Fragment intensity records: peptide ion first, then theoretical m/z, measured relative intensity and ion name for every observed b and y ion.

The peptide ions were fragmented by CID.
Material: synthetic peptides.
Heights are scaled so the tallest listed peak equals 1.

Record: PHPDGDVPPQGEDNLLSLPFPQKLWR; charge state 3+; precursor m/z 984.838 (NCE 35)
1167.634 [1.00] y(20)²⁺; 1071.610 [0.79] y(8); 718.315 [0.57] b(7); 1253.658 [0.38] y(22)²⁺; 941.453 [0.34] b(18)²⁺; 827.489 [0.26] y(6); 806.472 [0.23] y(13)²⁺; 957.018 [0.23] y(16)²⁺; 884.910 [0.23] b(17)²⁺; 841.394 [0.23] b(16)²⁺;
619.247 [0.19] b(6); 1069.573 [0.17] y(18)²⁺; 1271.726 [0.17] y(10); 1184.694 [0.12] y(9); 602.377 [0.11] y(4); 1341.571 [0.11] b(13); 1384.810 [0.09] y(11); 536.309 [0.08] y(8)²⁺; 1311.172 [0.08] y(23)²⁺; 728.310 [0.08] b(14)²⁺;
1611.937 [0.08] y(13); 928.507 [0.07] y(15)²⁺; 784.852 [0.07] b(15)²⁺; 974.557 [0.06] y(7); 447.199 [0.06] b(4); 912.421 [0.06] b(9); 1063.513 [0.06] b(20)²⁺; 815.368 [0.06] b(8); 1240.116 [0.05] b(23)²⁺; 1040.480 [0.05] b(10);
749.451 [0.05] y(12)²⁺; 1225.147 [0.05] y(21)²⁺; 474.282 [0.04] y(3); 414.248 [0.04] y(6)²⁺; 504.220 [0.03] b(5); 730.436 [0.03] y(5); 1497.894 [0.03] y(12); 1296.658 [0.03] b(24)²⁺; 1226.544 [0.03] b(12); 636.367 [0.03] y(10)²⁺;
671.289 [0.03] b(13)²⁺; 1881.898 [0.02] b(18); 1097.501 [0.02] b(11); 520.743 [0.02] b(10)²⁺; 1021.047 [0.02] y(17)²⁺; 1681.782 [0.02] b(16); 1768.814 [0.02] b(17); 592.851 [0.02] y(9)²⁺; 1176.069 [0.02] b(22)²⁺; 408.188 [0.02] b(8)²⁺;
549.254 [0.02] b(11)²⁺; 1726.964 [0.02] y(14); 613.775 [0.02] b(12)²⁺; 989.979 [0.01] b(19)²⁺; 1455.614 [0.01] b(14); 332.172 [0.01] b(3); 310.127 [0.01] b(6)²⁺; 359.661 [0.01] b(7)²⁺; 361.198 [0.01] y(2); 1913.028 [0.01] y(16);
365.722 [0.01] y(5)²⁺; 301.692 [0.01] y(4)²⁺

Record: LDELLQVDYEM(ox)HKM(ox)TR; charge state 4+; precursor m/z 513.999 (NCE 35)
671.300 [1.00] y(10)²⁺; 608.959 [0.87] y(14)³⁺; 621.766 [0.82] y(9)²⁺; 647.301 [0.63] y(15)³⁺; 528.250 [0.25] y(12)³⁺; 564.252 [0.23] y(8)²⁺; 447.869 [0.23] y(10)³⁺; 712.388 [0.21] b(6); 490.555 [0.19] y(11)³⁺; 471.245 [0.19] b(4);
584.329 [0.18] b(5); 735.329 [0.17] y(11)²⁺; 229.118 [0.16] b(2); 358.161 [0.14] b(3); 482.721 [0.07] y(7)²⁺; 414.846 [0.05] y(9)³⁺; 418.199 [0.04] y(6)²⁺; 593.276 [0.04] b(14)³⁺; 376.504 [0.03] y(8)³⁺; 423.202 [0.02] y(3);
626.959 [0.02] b(15)³⁺; 279.135 [0.02] y(6)³⁺; 230.123 [0.01] y(5)³⁺; 811.456 [0.01] b(7); 551.297 [0.01] y(4); 276.152 [0.01] y(4)²⁺; 276.167 [0.01] y(2); 848.413 [0.01] y(13)²⁺; 926.483 [0.01] b(8); 751.845 [0.01] b(12)²⁺;
184.437 [0.01] y(4)³⁺; 688.356 [0.01] y(5); 175.119 [0.01] y(1); 970.448 [0.01] y(15)²⁺; 1127.497 [0.01] y(8); 912.935 [0.01] y(14)²⁺; 835.391 [0.01] y(6)

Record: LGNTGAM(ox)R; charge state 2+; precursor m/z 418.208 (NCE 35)
450.213 [1.00] y(4); 386.203 [0.72] b(4); 551.261 [0.45] y(5); 665.304 [0.40] y(6); 333.155 [0.38] y(6)²⁺; 722.325 [0.33] y(7); 393.191 [0.21] y(3); 285.156 [0.19] b(3); 171.113 [0.17] b(2); 175.119 [0.10] y(1);
661.297 [0.10] b(7); 322.154 [0.10] y(2); 361.666 [0.06] y(7)²⁺; 443.225 [0.03] b(5); 276.134 [0.03] y(5)²⁺; 514.262 [0.02] b(6)

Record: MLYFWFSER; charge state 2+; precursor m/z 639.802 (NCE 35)
1034.473 [1.00] y(7); 724.341 [0.76] y(5); 871.410 [0.69] y(6); 538.262 [0.40] y(4); 408.195 [0.31] b(3); 245.132 [0.27] b(2); 391.194 [0.24] y(3); 555.264 [0.24] b(4); 741.343 [0.19] b(5); 517.740 [0.19] y(7)²⁺;
888.411 [0.14] b(6); 1147.557 [0.06] y(8); 304.162 [0.06] y(2); 975.443 [0.04] b(7); 1104.486 [0.04] b(8); 574.282 [0.03] y(8)²⁺; 436.208 [0.02] y(6)²⁺

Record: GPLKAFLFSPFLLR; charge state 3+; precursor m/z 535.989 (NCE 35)
645.408 [1.00] y(5); 323.208 [0.89] y(5)²⁺; 366.724 [0.78] y(6)²⁺; 481.279 [0.41] b(9)²⁺; 732.440 [0.34] y(6); 961.551 [0.33] b(9); 727.450 [0.29] b(7); 874.519 [0.27] b(8); 548.355 [0.25] y(4); 437.763 [0.21] b(8)²⁺;
440.258 [0.21] y(7)²⁺; 467.298 [0.20] b(5); 401.287 [0.14] y(3); 396.261 [0.11] b(4); 364.229 [0.07] b(7)²⁺; 614.366 [0.07] b(6); 288.203 [0.07] y(2); 879.509 [0.06] y(7); 659.882 [0.06] b(12)²⁺; 603.340 [0.04] b(11)²⁺;
716.424 [0.03] b(13)²⁺; 726.442 [0.03] y(12)²⁺; 268.166 [0.03] b(3); 175.119 [0.02] y(1); 496.800 [0.02] y(8)²⁺; 274.681 [0.02] y(4)²⁺; 669.900 [0.01] y(11)²⁺; 605.853 [0.01] y(10)²⁺; 570.334 [0.01] y(9)²⁺; 307.687 [0.01] b(6)²⁺;
155.081 [0.01] b(2); 234.152 [0.01] b(5)²⁺; 201.147 [0.01] y(3)²⁺; 774.969 [0.01] y(13)²⁺; 992.593 [0.01] y(8); 1058.603 [0.01] b(10); 198.634 [0.01] b(4)²⁺; 1205.672 [0.01] b(11); 1318.756 [0.01] b(12); 1210.698 [0.01] y(10)

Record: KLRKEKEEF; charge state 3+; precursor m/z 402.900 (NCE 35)
521.306 [1.00] b(8)²⁺; 539.798 [0.99] y(8)²⁺; 166.086 [0.33] y(1); 392.264 [0.26] b(6)²⁺; 483.256 [0.08] y(7)²⁺; 328.216 [0.04] b(5)²⁺; 398.287 [0.03] b(3); 655.425 [0.02] b(5); 456.785 [0.02] b(7)²⁺; 681.309 [0.02] y(5);
295.129 [0.02] y(2); 341.158 [0.01] y(5)²⁺; 526.382 [0.01] b(4); 809.404 [0.01] y(6); 783.520 [0.01] b(6)

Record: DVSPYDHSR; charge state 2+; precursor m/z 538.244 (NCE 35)
431.196 [1.00] y(7)²⁺; 387.680 [0.65] y(6)²⁺; 774.353 [0.41] y(6); 861.385 [0.19] y(7); 480.730 [0.15] y(8)²⁺; 514.237 [0.11] y(4); 215.103 [0.09] b(2); 399.187 [0.09] b(4); 399.210 [0.09] y(3); 677.278 [0.08] b(6);
677.300 [0.08] y(5); 302.135 [0.07] b(3); 339.154 [0.05] y(5)²⁺; 262.151 [0.03] y(2); 814.337 [0.02] b(7); 175.119 [0.01] y(1); 901.369 [0.01] b(8); 562.251 [0.01] b(5); 451.188 [0.01] b(8)²⁺; 407.672 [0.01] b(7)²⁺

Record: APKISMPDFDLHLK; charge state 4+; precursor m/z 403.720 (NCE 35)
492.761 [1.00] y(8)²⁺; 328.843 [0.49] y(8)³⁺; 314.678 [0.15] b(6)²⁺; 628.349 [0.10] b(6); 255.674 [0.09] y(4)²⁺; 551.766 [0.04] b(10)²⁺; 497.308 [0.04] b(5); 444.235 [0.03] y(7)²⁺; 481.927 [0.03] y(12)³⁺; 372.523 [0.01] y(9)³⁺;
420.718 [0.01] b(8)²⁺; 558.281 [0.01] y(9)²⁺; 772.435 [0.01] y(6); 249.158 [0.01] b(5)²⁺; 397.256 [0.01] y(3); 510.340 [0.01] y(4); 410.276 [0.01] b(4); 260.197 [0.01] y(2); 169.097 [0.01] b(2); 199.132 [0.01] y(3)²⁺;
363.204 [0.01] b(7)²⁺; 625.367 [0.01] y(5); 601.797 [0.01] y(10)²⁺; 297.192 [0.01] b(3); 451.560 [0.01] b(12)³⁺; 147.113 [0.01] y(1); 887.462 [0.01] y(7); 725.401 [0.01] b(7); 258.150 [0.01] y(6)³⁺; 170.785 [0.01] y(4)³⁺;
313.187 [0.01] y(5)²⁺; 840.428 [0.01] b(8); 205.642 [0.01] b(4)²⁺; 489.255 [0.01] b(13)³⁺; 439.229 [0.01] y(11)³⁺; 209.127 [0.01] y(5)³⁺

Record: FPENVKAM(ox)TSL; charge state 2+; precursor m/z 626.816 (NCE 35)
553.282 [1.00] y(10)²⁺; 666.349 [0.39] y(6); 587.282 [0.37] b(5); 1008.503 [0.27] y(9); 879.460 [0.24] y(8); 561.268 [0.19] b(10)²⁺; 933.450 [0.15] b(8); 765.417 [0.14] y(7); 538.254 [0.12] y(5); 488.214 [0.12] b(4);
517.752 [0.11] b(9)²⁺; 715.377 [0.11] b(6); 245.128 [0.10] b(2); 374.171 [0.10] b(3); 219.134 [0.07] y(2); 440.234 [0.07] y(8)²⁺; 320.182 [0.07] y(3); 1034.498 [0.07] b(9); 786.414 [0.06] b(7); 467.217 [0.05] y(4);
467.229 [0.05] b(8)²⁺; 504.755 [0.04] y(9)²⁺; 1105.556 [0.03] y(10); 1121.530 [0.02] b(10); 393.711 [0.01] b(7)²⁺; 358.192 [0.01] b(6)²⁺; 383.212 [0.01] y(7)²⁺; 333.678 [0.01] y(6)²⁺

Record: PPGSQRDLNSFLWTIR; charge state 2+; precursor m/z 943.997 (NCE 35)
1149.641 [1.00] y(9); 922.515 [0.99] y(7); 846.944 [0.95] y(14)²⁺; 738.353 [0.52] b(7); 1264.668 [0.47] y(10); 895.471 [0.40] y(15)²⁺; 1712.875 [0.33] b(15); 1312.664 [0.24] b(12); 1036.557 [0.21] y(8); 623.326 [0.17] b(6);
856.941 [0.15] b(15)²⁺; 835.482 [0.15] y(6); 575.324 [0.14] y(9)²⁺; 575.330 [0.14] y(4); 1498.744 [0.12] b(13); 688.414 [0.12] y(5); 851.437 [0.12] b(8); 1199.580 [0.11] b(11); 818.434 [0.11] y(13)²⁺; 800.399 [0.11] b(14)²⁺;
965.480 [0.10] b(9); 710.888 [0.10] y(11)²⁺; 389.251 [0.10] y(3); 600.294 [0.08] b(11)²⁺; 774.918 [0.07] y(12)²⁺; 749.875 [0.06] b(13)²⁺; 526.760 [0.06] b(10)²⁺; 656.836 [0.05] b(12)²⁺; 1599.791 [0.05] b(14); 1692.882 [0.04] y(14);
1052.512 [0.04] b(10); 288.203 [0.03] y(2); 467.225 [0.03] b(5); 1420.770 [0.02] y(11); 483.244 [0.02] b(9)²⁺; 339.166 [0.02] b(4); 632.838 [0.01] y(10)²⁺; 426.222 [0.01] b(8)²⁺; 1548.828 [0.01] y(12); 1635.860 [0.01] y(13)

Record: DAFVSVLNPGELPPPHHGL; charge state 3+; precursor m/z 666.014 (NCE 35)
782.418 [1.00] y(15)²⁺; 831.952 [0.52] y(16)²⁺; 689.367 [0.48] y(13)²⁺; 632.825 [0.26] y(12)²⁺; 738.902 [0.17] y(14)²⁺; 334.140 [0.14] b(3); 905.486 [0.13] y(17)²⁺; 433.208 [0.10] b(4); 754.399 [0.07] y(7); 732.393 [0.06] b(7);
575.804 [0.06] y(11)²⁺; 619.309 [0.05] b(6); 657.347 [0.03] y(6); 434.245 [0.03] y(8)²⁺; 520.240 [0.03] b(5); 377.703 [0.02] y(7)²⁺; 932.971 [0.02] b(18)²⁺; 867.484 [0.02] y(8); 846.436 [0.01] b(8); 1129.552 [0.01] b(11);
1150.600 [0.01] y(11); 527.277 [0.01] y(10)²⁺; 560.294 [0.01] y(5); 835.930 [0.01] b(16)²⁺; 943.488 [0.01] b(9); 941.005 [0.01] y(18)²⁺; 996.526 [0.01] y(9); 1053.548 [0.01] y(10); 1242.636 [0.01] b(12); 326.182 [0.01] y(3);
329.177 [0.01] y(6)²⁺; 1000.510 [0.01] b(10); 904.460 [0.01] b(17)²⁺; 1264.643 [0.01] y(12); 280.651 [0.01] y(5)²⁺; 187.071 [0.01] b(2); 463.241 [0.01] y(4); 189.123 [0.01] y(2); 1339.689 [0.01] b(13)